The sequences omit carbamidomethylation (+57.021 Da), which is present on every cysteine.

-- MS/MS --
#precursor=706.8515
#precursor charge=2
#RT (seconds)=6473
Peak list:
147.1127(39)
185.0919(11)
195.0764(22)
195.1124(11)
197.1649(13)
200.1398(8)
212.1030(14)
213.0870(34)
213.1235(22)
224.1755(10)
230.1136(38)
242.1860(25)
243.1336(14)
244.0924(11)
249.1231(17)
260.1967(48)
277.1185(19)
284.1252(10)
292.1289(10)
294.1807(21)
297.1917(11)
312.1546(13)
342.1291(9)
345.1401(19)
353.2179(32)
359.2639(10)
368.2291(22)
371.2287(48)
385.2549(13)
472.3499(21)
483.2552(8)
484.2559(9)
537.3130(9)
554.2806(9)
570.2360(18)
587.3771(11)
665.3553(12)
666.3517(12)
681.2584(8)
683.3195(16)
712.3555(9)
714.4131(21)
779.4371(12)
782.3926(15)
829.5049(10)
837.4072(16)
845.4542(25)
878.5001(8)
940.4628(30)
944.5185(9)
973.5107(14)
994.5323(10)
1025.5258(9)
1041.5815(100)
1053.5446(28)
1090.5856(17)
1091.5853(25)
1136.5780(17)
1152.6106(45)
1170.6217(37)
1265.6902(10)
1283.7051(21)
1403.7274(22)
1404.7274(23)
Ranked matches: {"FEYQMSLEPIR": "90%"}
Formula: C64H97N15O19S
Precursor error: +5.6 ppm
Explained intensity: 12%
Observed mass: 1411.688 Da
Order taken from the database: F1-E2, S6-E8, P9-R11
Fragment matches: 249.12 a2 | 277.12 b2 | 368.23 y3-NH3 | 385.25 y3 | 714.41 y6 | 845.45 y7 | 973.51 y8 | 1136.58 y9

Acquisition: The sample analysed here came from Rattus norvegicus. The sample: strain: Sprague-Dawley; material: liver; treatment: none (standard diet alone); dose: 0 mg/kg body weight; medium: standard diet; time: 12 weeks. The protease used was trypsin. Peptides were fragmented with HCD and the spectra were recorded on Q Exactive.